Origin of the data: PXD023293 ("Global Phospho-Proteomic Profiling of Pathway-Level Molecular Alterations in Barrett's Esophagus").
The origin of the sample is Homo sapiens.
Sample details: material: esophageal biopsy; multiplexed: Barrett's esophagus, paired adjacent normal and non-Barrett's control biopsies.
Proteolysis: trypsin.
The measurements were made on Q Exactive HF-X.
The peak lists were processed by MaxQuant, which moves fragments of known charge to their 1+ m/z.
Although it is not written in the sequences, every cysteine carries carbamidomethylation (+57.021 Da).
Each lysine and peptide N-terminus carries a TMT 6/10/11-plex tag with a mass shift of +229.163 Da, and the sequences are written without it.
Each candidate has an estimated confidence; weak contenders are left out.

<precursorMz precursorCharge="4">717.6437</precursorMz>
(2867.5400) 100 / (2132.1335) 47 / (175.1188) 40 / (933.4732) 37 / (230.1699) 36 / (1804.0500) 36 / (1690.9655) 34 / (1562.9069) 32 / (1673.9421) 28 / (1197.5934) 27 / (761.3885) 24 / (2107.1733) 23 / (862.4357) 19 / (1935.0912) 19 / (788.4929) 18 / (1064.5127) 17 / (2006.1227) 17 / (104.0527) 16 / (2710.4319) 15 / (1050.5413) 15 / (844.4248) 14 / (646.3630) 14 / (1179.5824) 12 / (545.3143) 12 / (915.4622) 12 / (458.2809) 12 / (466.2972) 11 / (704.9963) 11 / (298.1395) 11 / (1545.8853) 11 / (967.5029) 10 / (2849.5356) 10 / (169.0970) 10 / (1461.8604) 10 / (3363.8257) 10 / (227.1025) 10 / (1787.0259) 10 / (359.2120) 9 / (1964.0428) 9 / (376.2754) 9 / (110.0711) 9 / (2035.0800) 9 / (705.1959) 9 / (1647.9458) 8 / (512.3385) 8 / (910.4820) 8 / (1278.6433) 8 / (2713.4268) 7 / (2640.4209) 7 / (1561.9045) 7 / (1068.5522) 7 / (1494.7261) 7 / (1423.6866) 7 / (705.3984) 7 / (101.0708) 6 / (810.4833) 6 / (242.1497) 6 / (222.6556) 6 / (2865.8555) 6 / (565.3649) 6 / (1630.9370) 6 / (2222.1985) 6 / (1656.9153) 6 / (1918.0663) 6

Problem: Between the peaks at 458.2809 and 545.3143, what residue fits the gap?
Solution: That is a gap of 87.0334, so it matches serine (S) (residue mass 87.0320).

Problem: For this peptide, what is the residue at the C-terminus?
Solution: Arginine, i.e. R.

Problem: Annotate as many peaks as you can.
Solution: 175.1188 is y1, 222.6556 is y3++, 1461.8604 is y10, 1562.9069 is y11, 1690.9655 is y12, 1804.0500 is y13, 1935.0912 is y14, 2006.1227 is y15, 2107.1733 is y16, 2222.1985 is y17, 359.2120 is b1, 458.2809 is b2, 545.3143 is b3, 646.3630 is b4, 761.3885 is b5, 862.4357 is b6, 933.4732 is b7, 1064.5127 is b8, 1545.8853 is y11-NH3, 1673.9421 is y12-NH3, 1787.0259 is y13-NH3, 1918.0663 is y14-NH3, 844.4248 is b6-H2O, 915.4622 is b7-H2O, 2867.5400 is precursor, 242.1497 is internal IQ, 101.0708 is imm Q, 104.0527 is imm M, 230.1699 is whole tag

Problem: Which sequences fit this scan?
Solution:
- EVSTN[+0.9840]TAMIQTSKTEITELRR (0.99)

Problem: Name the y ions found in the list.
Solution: y1, y3, y10, y11, y12, y13, y14, y15, y16 and y17.